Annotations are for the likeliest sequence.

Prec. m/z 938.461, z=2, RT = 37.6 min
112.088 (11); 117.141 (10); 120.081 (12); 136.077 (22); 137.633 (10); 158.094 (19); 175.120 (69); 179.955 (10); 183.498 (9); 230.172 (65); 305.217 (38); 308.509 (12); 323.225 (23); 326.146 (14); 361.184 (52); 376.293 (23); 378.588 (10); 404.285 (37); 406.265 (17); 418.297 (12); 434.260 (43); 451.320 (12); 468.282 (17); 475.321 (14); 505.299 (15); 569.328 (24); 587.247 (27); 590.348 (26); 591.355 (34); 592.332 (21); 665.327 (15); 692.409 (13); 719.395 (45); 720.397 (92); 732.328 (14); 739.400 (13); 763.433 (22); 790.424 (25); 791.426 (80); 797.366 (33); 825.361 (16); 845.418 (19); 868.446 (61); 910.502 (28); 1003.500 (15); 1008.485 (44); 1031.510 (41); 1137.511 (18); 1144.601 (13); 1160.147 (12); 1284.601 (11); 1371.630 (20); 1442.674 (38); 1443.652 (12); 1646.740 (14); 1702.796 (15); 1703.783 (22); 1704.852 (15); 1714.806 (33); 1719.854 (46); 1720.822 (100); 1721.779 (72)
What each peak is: 175.120 (y1 +R) | 361.184 (y3 +GE) | 732.328 (y6 +QNE) | 845.418 (y7 +L) | 1008.485 (y8 +Y) | 1284.601 (y10 +FE) | 1371.630 (y11 +S) | 1442.674 (y12 +A) | 434.260 (b1 +[+304.2071]-E) | 505.299 (b2 +A) | 592.332 (b3 +S) | 739.400 (b4 +F) | 868.446 (b5 +E) | 1031.510 (b6 +Y) | 1144.601 (b7 +L) | 158.094 (y1-NH3) | 587.247 (y5-NH3) | 406.265 (a1) | 112.088 (R-NH3 immonium) | 120.081 (F immonium) | 136.077 (Y immonium) | 305.217 (intact tag)
Putative peptide: [+304.2071]-EASFEYLQNEGER (very strong, 99%)
Elemental formula: C75[13C]7H123N19[15N]2O29
Calculated monoisotopic mass: 1874.8971 Da
Matched intensity: 36%
Measured neutral mass: 1874.907 Da
Stretches of unproven order: Q8-E10, G11-E12

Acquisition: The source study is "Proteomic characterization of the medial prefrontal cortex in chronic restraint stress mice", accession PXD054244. The biological material was derived from Mus musculus. Proteolysis was carried out with trypsin. The experiment used Orbitrap Fusion Lumos as its mass spectrometer.